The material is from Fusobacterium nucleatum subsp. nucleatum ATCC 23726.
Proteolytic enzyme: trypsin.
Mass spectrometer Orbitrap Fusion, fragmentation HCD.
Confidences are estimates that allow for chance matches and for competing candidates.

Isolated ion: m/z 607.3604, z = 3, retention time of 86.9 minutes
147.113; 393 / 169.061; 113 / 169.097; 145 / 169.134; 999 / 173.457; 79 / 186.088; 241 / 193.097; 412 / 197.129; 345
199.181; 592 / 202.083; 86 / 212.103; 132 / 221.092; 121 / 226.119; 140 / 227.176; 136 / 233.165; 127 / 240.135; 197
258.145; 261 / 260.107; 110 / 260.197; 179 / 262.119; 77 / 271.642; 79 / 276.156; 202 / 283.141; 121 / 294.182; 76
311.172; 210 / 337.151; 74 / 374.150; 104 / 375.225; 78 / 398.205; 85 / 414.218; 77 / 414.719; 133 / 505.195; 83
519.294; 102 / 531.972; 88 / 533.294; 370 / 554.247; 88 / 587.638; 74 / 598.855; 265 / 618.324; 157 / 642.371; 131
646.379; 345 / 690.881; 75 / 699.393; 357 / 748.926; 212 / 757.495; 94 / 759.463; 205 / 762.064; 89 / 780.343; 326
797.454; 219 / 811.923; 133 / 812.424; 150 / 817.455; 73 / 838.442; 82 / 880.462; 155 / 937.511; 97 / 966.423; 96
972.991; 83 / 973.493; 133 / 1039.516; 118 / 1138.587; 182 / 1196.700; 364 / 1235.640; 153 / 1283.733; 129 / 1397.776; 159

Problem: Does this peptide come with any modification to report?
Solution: None to report.

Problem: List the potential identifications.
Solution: IIPVNSPNIDRIEVLK (99%)

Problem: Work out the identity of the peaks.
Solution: 147.113 (y_1) | 199.181 (a_2) | 227.176 (b_2) | 260.197 (y_2) | 311.172 (int PVN) | 398.205 (int PVNS) | 531.972 (y_14+++) | 598.855 (y_10++) | 642.371 (y_11++) | 690.881 (y_12-NH3++) | 699.393 (y_12++) | 748.926 (y_13++) | 757.495 (y_6) | 797.454 (y_14++) | 817.455 (b_8-H2O) | 1196.700 (y_10) | 1283.733 (y_11) | 1397.776 (y_12)